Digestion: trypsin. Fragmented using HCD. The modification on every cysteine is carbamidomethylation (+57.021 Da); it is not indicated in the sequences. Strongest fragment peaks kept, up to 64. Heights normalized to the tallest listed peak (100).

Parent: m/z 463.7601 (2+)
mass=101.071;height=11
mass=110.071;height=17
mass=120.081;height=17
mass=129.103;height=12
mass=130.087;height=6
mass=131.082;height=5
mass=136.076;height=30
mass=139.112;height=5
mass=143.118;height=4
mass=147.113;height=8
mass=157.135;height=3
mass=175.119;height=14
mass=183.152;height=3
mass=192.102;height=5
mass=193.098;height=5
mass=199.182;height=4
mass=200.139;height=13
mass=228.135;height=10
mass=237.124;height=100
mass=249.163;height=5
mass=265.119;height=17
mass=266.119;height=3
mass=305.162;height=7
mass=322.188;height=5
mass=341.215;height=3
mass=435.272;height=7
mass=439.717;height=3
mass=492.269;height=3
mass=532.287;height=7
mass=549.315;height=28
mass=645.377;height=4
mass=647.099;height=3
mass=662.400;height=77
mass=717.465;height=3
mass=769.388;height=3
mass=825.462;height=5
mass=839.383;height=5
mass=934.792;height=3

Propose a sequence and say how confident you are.
TYLNLFR
Confidence: near certain
Alternative assignments: n/a

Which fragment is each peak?
175.119 (y1); 322.188 (y2); 435.272 (y3); 549.315 (y4); 662.400 (y5); 825.462 (y6); 265.119 (b2); 305.162 (y2-NH3); 532.287 (y4-NH3); 645.377 (y5-NH3); 237.124 (a2); 200.139 (LN-CO internal); 228.135 (LN internal); 120.081 (imm(F)); 136.076 (imm(Y))

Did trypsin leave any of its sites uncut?
Missed sites: 0.

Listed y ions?
y1, y2, y3, y4, y5 and y6.